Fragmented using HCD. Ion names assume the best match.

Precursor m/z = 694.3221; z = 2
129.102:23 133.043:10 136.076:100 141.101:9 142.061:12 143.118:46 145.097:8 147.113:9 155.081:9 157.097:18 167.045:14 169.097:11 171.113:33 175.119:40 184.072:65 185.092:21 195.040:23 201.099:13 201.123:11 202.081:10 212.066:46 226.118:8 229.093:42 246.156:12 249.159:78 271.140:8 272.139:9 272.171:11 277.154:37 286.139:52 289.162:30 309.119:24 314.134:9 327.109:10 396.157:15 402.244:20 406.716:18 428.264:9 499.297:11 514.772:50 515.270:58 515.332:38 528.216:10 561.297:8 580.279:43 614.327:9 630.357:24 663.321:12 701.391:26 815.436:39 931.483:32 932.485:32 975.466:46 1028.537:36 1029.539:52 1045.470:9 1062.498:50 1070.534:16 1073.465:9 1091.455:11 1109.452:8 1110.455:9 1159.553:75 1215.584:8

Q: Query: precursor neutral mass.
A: The calculation (m/z − 1.00728) × 2 returns 1386.630 Da.

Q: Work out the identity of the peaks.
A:
1159.553	y10
1062.498	y9
212.066	b2-17
975.466	y8
580.279	y10(2+)
229.093	b2
175.119	y1
815.436	y7
515.332	y4
289.162	y2
701.391	y6
309.119	b3-17
630.357	y5
402.244	y3
201.099	a2
133.043	Imm-C(cam)
1045.470	y9-17

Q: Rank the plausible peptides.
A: NNPSC(+57.02)NADLINR
Match confidence: 0.99
Likely interfering peptide: AVDAPPSSVTSTPR [z=2] - b2 171.113, y2 272.171, b3 286.139, y5 561.297, y9 931.483, y10 1028.537